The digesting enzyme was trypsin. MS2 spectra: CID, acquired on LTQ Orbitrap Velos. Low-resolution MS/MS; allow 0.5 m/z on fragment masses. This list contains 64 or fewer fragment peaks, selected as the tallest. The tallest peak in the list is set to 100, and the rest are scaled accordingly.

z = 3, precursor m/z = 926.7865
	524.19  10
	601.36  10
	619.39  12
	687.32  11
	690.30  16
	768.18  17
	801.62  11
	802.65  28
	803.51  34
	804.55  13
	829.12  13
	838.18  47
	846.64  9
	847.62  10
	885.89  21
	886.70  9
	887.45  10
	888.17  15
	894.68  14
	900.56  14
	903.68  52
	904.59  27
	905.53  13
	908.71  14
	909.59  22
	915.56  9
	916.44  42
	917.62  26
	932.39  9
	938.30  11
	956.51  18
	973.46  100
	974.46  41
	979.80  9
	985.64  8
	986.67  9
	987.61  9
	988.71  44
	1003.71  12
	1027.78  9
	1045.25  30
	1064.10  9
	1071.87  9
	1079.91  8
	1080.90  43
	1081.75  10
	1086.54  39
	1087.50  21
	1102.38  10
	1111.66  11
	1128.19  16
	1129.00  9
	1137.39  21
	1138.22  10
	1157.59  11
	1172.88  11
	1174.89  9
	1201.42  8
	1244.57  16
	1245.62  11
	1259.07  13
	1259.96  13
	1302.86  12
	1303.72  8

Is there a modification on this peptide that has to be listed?
No modification to report.

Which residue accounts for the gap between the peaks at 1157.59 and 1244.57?
The gap equals 86.98 and corresponds to serine (S), which has a residue mass of 87.03.

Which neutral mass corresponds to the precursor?
2777.338 Da. Working: subtract the proton mass 1.00728 from the m/z, then multiply by 3.

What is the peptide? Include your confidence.
EAYAAIALTTDTSLLSAIGNDYDFSR, probability 0.99

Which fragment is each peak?
y4 524.19
b6-H2O 601.36
b6 619.39
y5 687.32
b15^2 768.18
b16-H2O^2 802.65
b8 803.51
b8 isotope 804.55
b17-H2O^2 838.18
y16^2 887.45
b18-H2O^2 894.68
b18^2 903.68
y7 916.44
y7 isotope 917.62
y8 973.46
y8 isotope 974.46
b10-H2O 987.61
y18^2 988.71
y19^2 1045.25
y20^2 1080.90
y9 1086.54
y9 isotope 1087.50
b22^2 or y21-H2O^2 1128.19
y21^2 1137.39
y10 1157.59
y22^2 1172.88
y11 1244.57
y11 isotope 1245.62
b24^2 1259.07
b25^2 1302.86

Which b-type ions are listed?
b6, b8, b15, b18, b24 and b25.

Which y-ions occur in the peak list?
y4, y5, y7, y8, y9, y10, y11, y16, y18, y19, y20, y21 and y22.

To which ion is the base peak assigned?
Ion y8 is the peak at m/z 973.46: the last 8 residues (GNDYDFSR), charge 1+.

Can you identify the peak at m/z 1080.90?
The annotation at m/z 1080.90 is y20^2, which stands for the last 20 residues (ALTTDTSLLSAIGNDYDFSR), charge 2+.